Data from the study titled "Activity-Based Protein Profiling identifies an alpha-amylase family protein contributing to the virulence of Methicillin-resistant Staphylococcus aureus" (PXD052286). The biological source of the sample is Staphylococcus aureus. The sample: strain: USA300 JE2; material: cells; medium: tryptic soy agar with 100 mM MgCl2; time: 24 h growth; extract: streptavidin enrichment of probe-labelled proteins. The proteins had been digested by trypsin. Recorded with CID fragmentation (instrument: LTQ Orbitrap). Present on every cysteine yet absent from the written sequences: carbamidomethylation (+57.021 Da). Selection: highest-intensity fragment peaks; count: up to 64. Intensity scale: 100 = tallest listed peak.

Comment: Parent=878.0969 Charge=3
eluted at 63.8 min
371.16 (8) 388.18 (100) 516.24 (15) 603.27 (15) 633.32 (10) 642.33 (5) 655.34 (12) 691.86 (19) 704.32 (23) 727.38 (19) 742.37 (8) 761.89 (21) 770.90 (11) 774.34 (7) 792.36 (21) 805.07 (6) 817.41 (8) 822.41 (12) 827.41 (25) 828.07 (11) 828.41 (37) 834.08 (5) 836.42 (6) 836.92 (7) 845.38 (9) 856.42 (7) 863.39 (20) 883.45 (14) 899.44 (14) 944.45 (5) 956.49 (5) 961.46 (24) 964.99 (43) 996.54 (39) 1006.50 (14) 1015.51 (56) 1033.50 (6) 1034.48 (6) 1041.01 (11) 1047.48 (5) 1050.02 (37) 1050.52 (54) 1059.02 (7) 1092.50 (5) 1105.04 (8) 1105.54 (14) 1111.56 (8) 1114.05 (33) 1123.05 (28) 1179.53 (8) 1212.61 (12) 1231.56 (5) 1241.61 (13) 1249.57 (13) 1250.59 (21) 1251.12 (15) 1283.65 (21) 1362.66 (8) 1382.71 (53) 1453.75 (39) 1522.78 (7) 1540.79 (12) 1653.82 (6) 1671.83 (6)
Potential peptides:
1. QAIDAGVDIIDTAVASMSGLTSQPSAN [0.98]
PTMs: none
Elemental formula: C109H182N30O43S
Theoretical neutral mass: 2631.2698 Da
Mass error: -0.3 ppm
Intensity explained: 39%
Bonds covered: 15 of 26
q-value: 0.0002
Protein match: Pyruvate carboxylase (pycA, A0A0H3JRU9)
Residues: 755-781
Organism: Staphylococcus aureus
Observed mass: 2631.269 Da
Peptide ends: one end was not made by the enzyme
Residues whose order the peaks leave open: Q1-V7, D8-I9, S18-G19, P24-N27
Ion assignments: 371.16 [y4-NH3], 388.18 [y4], 516.24 [y5], 603.27 [y6], 655.34 [b7], 704.32 [y7], 817.41 [y8], 856.42 [y9-H2O], 883.45 [b9], 961.46 [y10], 996.54 [b10], 1092.50 [y11], 1111.56 [b11], 1179.53 [y12], 1212.61 [b12], 1283.65 [b13], 1382.71 [b14], 1453.75 [b15], 1522.78 [b16-H2O], 1540.79 [b16], 1653.82 [b17-H2O], 1671.83 [b17]